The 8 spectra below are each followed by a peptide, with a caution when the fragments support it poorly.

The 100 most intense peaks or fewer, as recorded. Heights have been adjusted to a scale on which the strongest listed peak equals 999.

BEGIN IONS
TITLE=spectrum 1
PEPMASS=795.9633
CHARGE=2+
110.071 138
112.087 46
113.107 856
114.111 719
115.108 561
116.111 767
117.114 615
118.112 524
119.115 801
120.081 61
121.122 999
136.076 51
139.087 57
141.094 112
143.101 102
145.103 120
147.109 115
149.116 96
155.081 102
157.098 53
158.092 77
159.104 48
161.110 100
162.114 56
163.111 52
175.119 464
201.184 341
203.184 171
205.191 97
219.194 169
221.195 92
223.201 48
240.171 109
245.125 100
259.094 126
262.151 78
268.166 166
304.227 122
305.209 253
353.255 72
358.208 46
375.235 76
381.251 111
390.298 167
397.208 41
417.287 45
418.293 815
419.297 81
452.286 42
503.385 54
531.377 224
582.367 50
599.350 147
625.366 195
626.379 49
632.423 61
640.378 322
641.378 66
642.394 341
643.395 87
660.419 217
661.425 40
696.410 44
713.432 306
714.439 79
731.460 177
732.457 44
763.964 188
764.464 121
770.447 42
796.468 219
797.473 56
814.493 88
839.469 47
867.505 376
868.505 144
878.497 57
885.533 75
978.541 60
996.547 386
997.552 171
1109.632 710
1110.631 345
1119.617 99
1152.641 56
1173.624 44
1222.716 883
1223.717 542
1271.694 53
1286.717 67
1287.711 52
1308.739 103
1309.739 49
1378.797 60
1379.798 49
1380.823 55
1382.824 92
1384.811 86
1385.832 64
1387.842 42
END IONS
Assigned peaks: 175.119: y1 +R | 262.151: y2 +S | 375.235: y3 +I | 642.394: y6 +PGI | 713.432: y7 +A | 1173.624: y11 | 418.293: b1 +(+304.21)-L | 531.377: b2 +L | 660.419: b3 +E | 731.460: b4 +A | 878.497: b5 +M(+15.99) | 158.092: y1-NH3 | 245.125: y2-NH3 | 358.208: y3-NH3 | 625.366: y6-NH3 | 696.410: y7-NH3 | 796.468: y8-CH4SO | 867.505: y9-CH4SO | 996.547: y10-CH4SO | 1109.632: y11-CH4SO | 814.493: b5-CH4SO | 885.533: b6-CH4SO | 390.298: a1 | 503.385: a2 | 632.423: a3 | 763.964: precursor-CH4SO^2+ | 268.166: PGI internal | 381.251: PGII internal | 112.087: imm. R-NH3 | 113.107: reporter | 114.111: reporter | 115.108: reporter | 116.111: reporter | 117.114: reporter | 118.112: reporter | 119.115: reporter | 121.122: reporter | 419.297: b1 isotope | 643.395: y6 isotope | 661.425: b3 isotope | 714.439: y7 isotope | 732.457: b4 isotope | 764.464: precursor-CH4SO^2+ isotope | 797.473: y8-CH4SO isotope | 868.505: y9-CH4SO isotope | 997.552: y10-CH4SO isotope | 1110.631: y11-CH4SO isotope
Proposed peptides:
1) (+304.21)-LLEAM(+15.99)APGIISR	near certain, 99%
Mods: an iTRAQ 8-plex tag on the N-terminus and oxidation on M5; Molecular formula: C63[13C]7H123N18[15N]O20S; Share of listed intensity explained: 68%; Protein: ATP synthase subunit alpha, chloroplastic (atpA, A0T0F1)

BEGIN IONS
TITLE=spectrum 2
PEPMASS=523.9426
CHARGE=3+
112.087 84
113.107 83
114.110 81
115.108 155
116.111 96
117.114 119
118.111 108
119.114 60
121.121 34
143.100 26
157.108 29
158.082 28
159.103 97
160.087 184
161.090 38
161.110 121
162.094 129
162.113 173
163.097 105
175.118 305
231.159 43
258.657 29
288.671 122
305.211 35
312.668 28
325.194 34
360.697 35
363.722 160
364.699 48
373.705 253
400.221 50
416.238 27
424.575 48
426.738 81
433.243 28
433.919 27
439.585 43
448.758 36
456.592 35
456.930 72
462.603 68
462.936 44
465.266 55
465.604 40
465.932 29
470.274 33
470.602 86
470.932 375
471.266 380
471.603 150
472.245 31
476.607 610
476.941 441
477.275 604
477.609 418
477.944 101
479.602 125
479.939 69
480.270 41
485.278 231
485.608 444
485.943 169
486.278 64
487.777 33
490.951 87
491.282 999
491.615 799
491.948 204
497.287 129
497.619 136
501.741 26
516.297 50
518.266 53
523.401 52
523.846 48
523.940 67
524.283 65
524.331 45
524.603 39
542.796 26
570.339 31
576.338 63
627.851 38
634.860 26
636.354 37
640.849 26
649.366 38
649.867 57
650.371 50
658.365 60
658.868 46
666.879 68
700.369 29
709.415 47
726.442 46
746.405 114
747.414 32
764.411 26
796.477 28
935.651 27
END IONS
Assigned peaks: 175.118: y1 +R | 516.297: y4 +QGR | 258.657: y4^2+ | 726.442: y6 +PI | 363.722: y6^2+ | 231.159: b1^2+ +(+304.21)-R | 576.338: b2 +D | 288.671: b2^2+ | 157.108: y1-H2O | 709.415: y6-NH3 | 448.758: y8-H3PO4^2+ | 746.405: b4-H3PO4 | 373.705: b4-H3PO4^2+ | 542.796: b7-H3PO4^2+ | 649.366: b9-H3PO4^2+ | 491.282: precursor-H3PO4^3+ | 518.266: precursor-NH3^3+ | 523.940: precursor^3+ | 112.087: imm. R-NH3 | 305.211: cleaved tag | 113.107: reporter | 114.110: reporter | 115.108: reporter | 116.111: reporter | 117.114: reporter | 118.111: reporter | 119.114: reporter | 121.121: reporter | 491.615: precursor-H3PO4^3+ isotope | 491.948: precursor-H3PO4^3+ 2nd isotope | 649.867: b9-H3PO4^2+ isotope | 650.371: b9-H3PO4^2+ 2nd isotope | 747.414: b4-H3PO4 isotope
Proposed peptides:
1) (+304.21)-RDTS(+79.97)PIQGRR	very likely, 90%
2) (+304.21)-RDT(+79.97)SPIQGRR	long shot, 5%
The doubt is over which residue is modified.
Mods: an iTRAQ 8-plex tag on the N-terminus and phosphorylation on S4; Molecular formula: C54[13C]7H109N23[15N]O22P; Share of listed intensity explained: 38%; Protein: Uncharacterized protein (PHATRDRAFT_42689, B7FP70)

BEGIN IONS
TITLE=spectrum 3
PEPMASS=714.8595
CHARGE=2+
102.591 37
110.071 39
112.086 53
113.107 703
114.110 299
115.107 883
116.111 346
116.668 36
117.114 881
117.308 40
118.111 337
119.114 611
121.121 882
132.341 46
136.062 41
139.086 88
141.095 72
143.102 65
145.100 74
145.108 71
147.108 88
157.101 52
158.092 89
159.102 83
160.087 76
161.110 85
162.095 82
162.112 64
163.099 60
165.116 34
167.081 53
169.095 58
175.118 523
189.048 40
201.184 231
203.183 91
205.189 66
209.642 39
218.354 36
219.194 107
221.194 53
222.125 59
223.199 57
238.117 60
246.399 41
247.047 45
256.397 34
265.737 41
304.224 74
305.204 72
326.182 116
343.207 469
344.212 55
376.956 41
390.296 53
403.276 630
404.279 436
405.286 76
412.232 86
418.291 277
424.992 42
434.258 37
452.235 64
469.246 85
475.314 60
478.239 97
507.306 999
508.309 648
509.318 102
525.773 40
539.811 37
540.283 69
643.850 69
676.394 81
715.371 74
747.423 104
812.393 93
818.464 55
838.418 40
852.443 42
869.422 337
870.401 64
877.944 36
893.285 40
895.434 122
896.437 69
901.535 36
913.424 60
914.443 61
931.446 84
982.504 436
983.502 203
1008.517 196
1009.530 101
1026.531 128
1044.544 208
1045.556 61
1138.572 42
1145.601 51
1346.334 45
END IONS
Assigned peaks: 175.118: y1 +R | 343.207: y3 +PA | 418.291: b1 +(+304.21)-L | 475.314: b2 +G | 676.394: b5 +GGS | 747.423: b6 +A | 818.464: b7 +A | 158.092: y1-NH3 | 326.182: y3-NH3 | 412.232: y4-H3PO4 | 390.296: a1 | 112.086: imm. R-NH3 | 113.107: reporter | 114.110: reporter | 115.107: reporter | 116.111: reporter | 117.114: reporter | 118.111: reporter | 119.114: reporter | 121.121: reporter | 344.212: y3 isotope
Proposed peptides:
1) (+304.21)-LGGGSAATS(+79.97)PAR	near certain, 98%
Mods: an iTRAQ 8-plex tag on the N-terminus and phosphorylation on S9; Molecular formula: C49[13C]7H98N18[15N]O22P; Share of listed intensity explained: 45%; Protein: Uncharacterized protein (PHATRDRAFT_37443, B7G3U0)

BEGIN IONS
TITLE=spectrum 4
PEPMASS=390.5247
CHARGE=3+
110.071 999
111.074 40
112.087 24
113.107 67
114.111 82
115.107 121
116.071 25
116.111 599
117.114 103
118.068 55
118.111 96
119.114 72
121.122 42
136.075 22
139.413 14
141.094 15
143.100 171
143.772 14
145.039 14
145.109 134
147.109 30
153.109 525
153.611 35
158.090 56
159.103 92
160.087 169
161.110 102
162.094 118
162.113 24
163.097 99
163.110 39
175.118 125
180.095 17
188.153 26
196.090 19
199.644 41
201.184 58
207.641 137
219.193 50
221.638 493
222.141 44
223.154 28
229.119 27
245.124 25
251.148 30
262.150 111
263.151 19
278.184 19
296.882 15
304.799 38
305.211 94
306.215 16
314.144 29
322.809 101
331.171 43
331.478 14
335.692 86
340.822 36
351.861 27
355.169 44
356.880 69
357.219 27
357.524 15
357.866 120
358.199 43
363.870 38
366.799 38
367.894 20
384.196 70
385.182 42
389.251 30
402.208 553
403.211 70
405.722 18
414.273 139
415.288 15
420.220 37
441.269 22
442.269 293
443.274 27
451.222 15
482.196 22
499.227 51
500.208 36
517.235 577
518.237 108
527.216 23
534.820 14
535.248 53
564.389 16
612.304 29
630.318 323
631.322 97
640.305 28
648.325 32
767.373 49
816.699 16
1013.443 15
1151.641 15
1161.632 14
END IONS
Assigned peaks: 175.118: y1 +R | 262.150: y2 +S | 442.269: b1 +(+304.21)-H | 221.638: b1^2+ | 335.692: b3^2+ +LD | 158.090: y1-NH3 | 245.124: y2-NH3 | 331.171: y3-H3PO4 | 402.208: y4-H3PO4 | 517.235: y5-H3PO4 | 630.318: y6-H3PO4 | 405.722: b5-H3PO4^2+ | 414.273: a1 | 357.866: precursor-H3PO4^3+ | 229.119: LD internal | 110.071: imm. H | 112.087: imm. R-NH3 | 305.211: cleaved tag | 113.107: reporter | 114.111: reporter | 115.107: reporter | 116.111: reporter | 117.114: reporter | 118.111: reporter | 119.114: reporter | 121.122: reporter | 111.074: imm. H isotope | 222.141: b1^2+ isotope | 263.151: y2 isotope | 306.215: cleaved tag isotope | 358.199: precursor-H3PO4^3+ isotope | 403.211: y4-H3PO4 isotope | 443.274: b1 isotope | 518.237: y5-H3PO4 isotope | 631.322: y6-H3PO4 isotope
Proposed peptides:
1) (+304.21)-HLDAS(+79.97)SR	near certain, 99%
Mods: an iTRAQ 8-plex tag on the N-terminus and phosphorylation on S5; Molecular formula: C38[13C]7H77N15[15N]O18P; Share of listed intensity explained: 64%; Protein: EF-hand domain-containing protein (PHATRDRAFT_31322, B7GEH1)

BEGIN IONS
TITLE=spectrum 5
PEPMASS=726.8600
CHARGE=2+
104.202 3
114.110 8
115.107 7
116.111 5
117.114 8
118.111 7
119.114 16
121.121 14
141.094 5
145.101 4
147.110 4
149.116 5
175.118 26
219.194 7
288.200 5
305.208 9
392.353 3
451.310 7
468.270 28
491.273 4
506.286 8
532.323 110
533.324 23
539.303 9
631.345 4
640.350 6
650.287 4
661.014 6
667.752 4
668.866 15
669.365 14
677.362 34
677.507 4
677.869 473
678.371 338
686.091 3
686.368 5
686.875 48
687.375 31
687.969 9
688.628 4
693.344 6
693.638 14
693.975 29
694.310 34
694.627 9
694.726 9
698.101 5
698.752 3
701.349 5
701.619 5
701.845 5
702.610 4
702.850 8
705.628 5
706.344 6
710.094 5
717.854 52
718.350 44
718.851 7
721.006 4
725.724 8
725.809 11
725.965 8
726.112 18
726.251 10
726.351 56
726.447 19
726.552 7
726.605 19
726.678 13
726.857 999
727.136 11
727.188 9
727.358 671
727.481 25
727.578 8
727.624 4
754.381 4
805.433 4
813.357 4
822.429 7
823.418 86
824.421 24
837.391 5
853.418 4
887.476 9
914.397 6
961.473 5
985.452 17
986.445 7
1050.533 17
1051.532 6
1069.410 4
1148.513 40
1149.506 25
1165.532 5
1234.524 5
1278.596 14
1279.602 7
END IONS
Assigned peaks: 175.118: y1 +R | 468.270: y3 +RH | 539.303: y4 +A | 640.350: y5 +T | 813.357: b3 +(+304.21)-Y(+79.97)HQ | 914.397: b4 +T | 985.452: b5 +A | 1278.596: b7 +RH | 887.476: y7-H2O | 677.869: precursor-H3PO4^2+ | 717.854: precursor-H2O^2+ | 726.857: precursor^2+ | 305.208: cleaved tag | 114.110: reporter | 115.107: reporter | 116.111: reporter | 117.114: reporter | 118.111: reporter | 119.114: reporter | 121.121: reporter | 678.371: precursor-H3PO4^2+ isotope | 718.350: precursor-H2O^2+ isotope | 718.851: precursor-H2O^2+ 2nd isotope | 727.358: precursor^2+ isotope | 1279.602: b7 isotope
Proposed peptides:
1) (+304.21)-Y(+79.97)HQTARHR	likely, 80%
2) (+304.21)-YHQT(+79.97)ARHR	long shot, 5%
The doubt is over which residue is modified.
Protein: Haloacid dehalogenase-like hydrolase (PHATRDRAFT_47922, B7G5D1)

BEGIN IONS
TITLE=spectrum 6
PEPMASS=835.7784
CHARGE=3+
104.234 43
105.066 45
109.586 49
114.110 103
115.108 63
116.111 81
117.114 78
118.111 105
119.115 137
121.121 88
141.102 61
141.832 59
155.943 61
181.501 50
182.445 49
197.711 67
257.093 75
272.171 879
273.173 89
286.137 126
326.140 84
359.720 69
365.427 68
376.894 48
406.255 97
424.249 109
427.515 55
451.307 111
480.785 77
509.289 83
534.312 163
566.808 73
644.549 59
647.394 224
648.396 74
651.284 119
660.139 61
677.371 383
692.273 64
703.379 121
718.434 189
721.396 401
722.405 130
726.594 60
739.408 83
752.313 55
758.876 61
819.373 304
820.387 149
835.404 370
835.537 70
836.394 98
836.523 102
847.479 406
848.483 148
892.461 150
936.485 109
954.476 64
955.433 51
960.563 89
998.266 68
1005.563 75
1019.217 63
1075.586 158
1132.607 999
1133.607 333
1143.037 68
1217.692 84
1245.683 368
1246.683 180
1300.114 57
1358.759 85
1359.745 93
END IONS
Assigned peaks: 272.171: y2 +PR | 651.284: y5 +PTT(+79.97) | 326.140: y5^2+ | 819.373: y7 +PA | 406.255: b1 +(+304.21)-T | 534.312: b2 +Q | 647.394: b3 +L | 718.434: b4 +A | 847.479: b5 +E | 960.563: b6 +L | 1075.586: b7 +D | 1132.607: b8 +G | 1245.683: b9 +L | 1358.759: b10 +L | 721.396: y7-H3PO4 | 936.485: y9-H3PO4 | 1217.692: a9 | 286.137: LDG internal | 114.110: reporter | 115.108: reporter | 116.111: reporter | 117.114: reporter | 118.111: reporter | 119.115: reporter | 121.121: reporter | 273.173: y2 isotope | 648.396: b3 isotope | 722.405: y7-H3PO4 isotope | 848.483: b5 isotope | 1133.607: b8 isotope | 1246.683: b9 isotope
Proposed peptides:
1) (+304.21)-TQLAELDGLLLSQPAPTT(+79.97)PR	very likely, 90%
2) (+304.21)-TQLAELDGLLLSQPAPT(+79.97)TPR	long shot, 5%
The doubt is over which residue is modified.
Mods: an iTRAQ 8-plex tag on the N-terminus and phosphorylation on T18; Molecular formula: C100[13C]7H182N28[15N]O37P; Share of listed intensity explained: 64%; Protein: TOG domain-containing protein (PHATRDRAFT_47936, B7G5E9)

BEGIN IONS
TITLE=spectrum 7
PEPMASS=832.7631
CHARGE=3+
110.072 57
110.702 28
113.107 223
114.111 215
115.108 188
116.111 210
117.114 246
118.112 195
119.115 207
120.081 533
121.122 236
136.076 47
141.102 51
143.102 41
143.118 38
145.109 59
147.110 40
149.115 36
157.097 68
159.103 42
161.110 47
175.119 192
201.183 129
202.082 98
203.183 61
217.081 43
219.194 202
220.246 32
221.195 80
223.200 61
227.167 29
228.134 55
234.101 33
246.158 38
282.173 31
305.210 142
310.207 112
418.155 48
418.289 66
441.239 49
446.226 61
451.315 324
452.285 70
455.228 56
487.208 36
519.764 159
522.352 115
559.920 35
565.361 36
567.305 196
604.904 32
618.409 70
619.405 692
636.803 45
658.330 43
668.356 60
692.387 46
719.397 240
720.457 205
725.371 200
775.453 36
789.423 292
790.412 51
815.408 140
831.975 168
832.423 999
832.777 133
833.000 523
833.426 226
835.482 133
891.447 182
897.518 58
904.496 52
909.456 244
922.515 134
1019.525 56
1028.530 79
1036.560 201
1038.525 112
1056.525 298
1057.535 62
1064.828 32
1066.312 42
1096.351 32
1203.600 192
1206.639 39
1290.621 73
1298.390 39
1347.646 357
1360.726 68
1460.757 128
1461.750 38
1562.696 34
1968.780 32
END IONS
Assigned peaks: 451.315: y1 +K(+304.21) | 522.352: y2 +A | 619.405: y3 +P | 310.207: y3^2+ | 720.457: y4 +T | 835.482: y5 +D | 922.515: y6 +S | 1036.560: y7 +N | 1206.639: y9 +GI | 452.285: b1 +(+304.21)-F | 567.305: b2 +D | 668.356: b3 +T | 725.371: b4 +G | 909.456: b6 +PS | 1056.525: b7 +F | 1203.600: b8 +F | 1290.621: b9 +S | 1347.646: b10 +G | 1460.757: b11 +I | 904.496: y6-H2O | 1019.525: y7-NH3 | 891.447: b6-H2O | 1038.525: b7-H2O | 1028.530: a7 | 202.082: NS internal | 217.081: DT internal | 228.134: IN internal | 418.155: NSDT internal | 305.210: cleaved tag | 113.107: reporter | 114.111: reporter | 115.108: reporter | 116.111: reporter | 117.114: reporter | 118.112: reporter | 119.115: reporter | 121.122: reporter | 1057.535: b7 isotope | 1461.750: b11 isotope
Proposed peptides:
1) (+304.21)-FDTGPSFFSGINSDTPAK(+304.21)	near certain, 99%
Mods: an iTRAQ 8-plex tag on the N-terminus and an iTRAQ 8-plex tag on K18; Molecular formula: C99[13C]14H170N26[15N]2O35; Share of listed intensity explained: 52%; Protein: Carotenoid isomerase (CRTISO3, B7G5U6)

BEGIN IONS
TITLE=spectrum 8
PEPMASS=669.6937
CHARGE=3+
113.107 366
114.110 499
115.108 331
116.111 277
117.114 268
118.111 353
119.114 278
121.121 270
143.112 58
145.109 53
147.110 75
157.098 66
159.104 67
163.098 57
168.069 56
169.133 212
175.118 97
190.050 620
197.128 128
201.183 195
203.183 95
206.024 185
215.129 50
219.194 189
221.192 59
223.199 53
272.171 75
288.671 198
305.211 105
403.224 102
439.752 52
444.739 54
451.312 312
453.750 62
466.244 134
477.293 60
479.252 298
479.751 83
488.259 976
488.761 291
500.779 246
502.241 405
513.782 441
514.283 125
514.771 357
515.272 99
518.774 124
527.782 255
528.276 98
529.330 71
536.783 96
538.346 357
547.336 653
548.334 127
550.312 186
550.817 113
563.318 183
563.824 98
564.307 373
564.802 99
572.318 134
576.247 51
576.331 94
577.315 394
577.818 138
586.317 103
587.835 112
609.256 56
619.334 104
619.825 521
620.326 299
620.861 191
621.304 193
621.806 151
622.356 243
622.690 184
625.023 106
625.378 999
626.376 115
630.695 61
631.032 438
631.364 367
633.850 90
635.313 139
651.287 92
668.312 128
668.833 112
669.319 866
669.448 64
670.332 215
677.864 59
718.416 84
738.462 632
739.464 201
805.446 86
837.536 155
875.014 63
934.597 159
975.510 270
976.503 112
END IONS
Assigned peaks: 451.312: y1 +K(+304.21) | 538.346: y2 +S | 625.378: y3 +S | 738.462: y4 +L | 837.536: y5 +V | 934.597: y6 +P | 576.331: b2 +(+304.21)-RD | 288.671: b2^2+ | 718.416: b4 +AA | 805.446: b5 +S | 403.224: b5^2+ | 453.750: b6^2+ +T | 635.313: b9^2+ +S(+79.97)PV | 444.739: b6-H2O^2+ | 975.510: b7-H3PO4 | 488.259: b7-H3PO4^2+ | 536.783: b8-H3PO4^2+ | 586.317: b9-H3PO4^2+ | 305.211: cleaved tag | 113.107: reporter | 114.110: reporter | 115.108: reporter | 116.111: reporter | 117.114: reporter | 118.111: reporter | 119.114: reporter | 121.121: reporter | 488.761: b7-H3PO4^2+ isotope | 626.376: y3 isotope | 739.464: y4 isotope
Proposed peptides:
1) (+304.21)-RDAASTS(+79.97)PVLSSK(+304.21)	very likely, 85%
2) (+304.21)-RDAAST(+79.97)SPVLSSK(+304.21)	long shot, 15%
The doubt is over which residue is modified.
Mods: an iTRAQ 8-plex tag on the N-terminus, phosphorylation on S7 and an iTRAQ 8-plex tag on K13; Molecular formula: C68[13C]14H144N23[15N]2O30P; Share of listed intensity explained: 39%; Protein: Uncharacterized protein (PTTT1_LOCUS36256, A0A8J9T8I1)

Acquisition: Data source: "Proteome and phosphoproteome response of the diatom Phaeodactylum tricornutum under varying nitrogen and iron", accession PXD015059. This sample is of Phaeodactylum tricornutum origin. The digest was prepared with trypsin. The instrument was LTQ Orbitrap Velos.